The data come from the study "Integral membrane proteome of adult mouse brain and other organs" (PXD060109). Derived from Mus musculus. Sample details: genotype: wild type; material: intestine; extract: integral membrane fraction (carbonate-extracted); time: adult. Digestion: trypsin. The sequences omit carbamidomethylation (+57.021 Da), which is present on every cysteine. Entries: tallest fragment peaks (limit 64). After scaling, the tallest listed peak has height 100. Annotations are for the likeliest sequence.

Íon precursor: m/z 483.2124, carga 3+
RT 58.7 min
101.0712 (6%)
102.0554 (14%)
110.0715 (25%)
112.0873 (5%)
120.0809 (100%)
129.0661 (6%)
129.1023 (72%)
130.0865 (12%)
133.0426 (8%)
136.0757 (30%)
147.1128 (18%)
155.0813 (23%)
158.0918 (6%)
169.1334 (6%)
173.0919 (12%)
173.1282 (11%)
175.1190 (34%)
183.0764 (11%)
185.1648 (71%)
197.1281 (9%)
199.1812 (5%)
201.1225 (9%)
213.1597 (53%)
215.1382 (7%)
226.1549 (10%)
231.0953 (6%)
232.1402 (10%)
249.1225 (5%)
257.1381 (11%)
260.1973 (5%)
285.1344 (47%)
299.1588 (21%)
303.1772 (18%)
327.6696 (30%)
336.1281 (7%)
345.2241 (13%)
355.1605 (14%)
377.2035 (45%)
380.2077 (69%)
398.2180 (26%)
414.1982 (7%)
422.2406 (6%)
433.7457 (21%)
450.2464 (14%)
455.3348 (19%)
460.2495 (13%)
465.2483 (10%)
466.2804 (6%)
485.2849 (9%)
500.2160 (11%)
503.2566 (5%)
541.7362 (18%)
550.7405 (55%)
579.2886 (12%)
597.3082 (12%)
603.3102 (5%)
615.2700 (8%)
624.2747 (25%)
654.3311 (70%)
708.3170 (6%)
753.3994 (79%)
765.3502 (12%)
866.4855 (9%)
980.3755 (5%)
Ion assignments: y1 at 175.1190; y2 at 232.1402; y3 at 303.1772; y4 at 450.2464; y5 at 579.2886; y7 at 765.3502; y9 2+ at 500.2160; y10 2+ at 550.7405; y11 2+ at 624.2747; y1-NH3 at 158.0918; y10-H2O 2+ at 541.7362; y11-H2O 2+ at 615.2700; b2-H2O at 183.0764; b9-H2O at 980.3755; a1 at 102.0554; a2 at 173.0919; int TD(-18.01)H at 336.1281; imm H at 110.0715; imm R-NH3 at 112.0873; imm F at 120.0809
Leading candidate: EAFTD(-18.01)HGEEFAGR 80%
Neutral mass: 1446.615 Da